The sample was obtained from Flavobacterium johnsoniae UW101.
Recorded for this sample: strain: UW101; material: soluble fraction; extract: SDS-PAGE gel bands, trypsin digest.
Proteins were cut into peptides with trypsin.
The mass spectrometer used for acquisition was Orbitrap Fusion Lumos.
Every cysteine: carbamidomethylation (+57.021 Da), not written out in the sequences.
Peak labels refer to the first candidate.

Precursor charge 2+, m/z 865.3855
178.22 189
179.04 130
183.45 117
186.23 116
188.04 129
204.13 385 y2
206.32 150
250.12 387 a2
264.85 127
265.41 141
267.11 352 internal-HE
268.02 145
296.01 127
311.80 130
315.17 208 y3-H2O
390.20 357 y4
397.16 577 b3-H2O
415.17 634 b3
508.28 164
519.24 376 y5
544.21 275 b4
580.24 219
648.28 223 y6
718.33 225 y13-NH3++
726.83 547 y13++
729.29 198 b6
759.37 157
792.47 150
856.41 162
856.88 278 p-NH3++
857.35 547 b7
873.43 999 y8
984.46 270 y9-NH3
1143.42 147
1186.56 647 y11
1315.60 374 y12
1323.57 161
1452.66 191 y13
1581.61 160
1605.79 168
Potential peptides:
- NYHEGQQPKEEGEGK (0.99)
Elemental formula: C72H108N22O28; Monoisotopic mass: 1728.7703 Da; Explained intensity: 73%; Bonds covered: 9 of 14; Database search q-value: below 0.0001; Organism: Flavobacterium johnsoniae; Measured neutral mass: 1728.756 Da; Residues the ladder does not order: N1-Y2, G5-Q6, P8-K9, G12-E13, G14-K15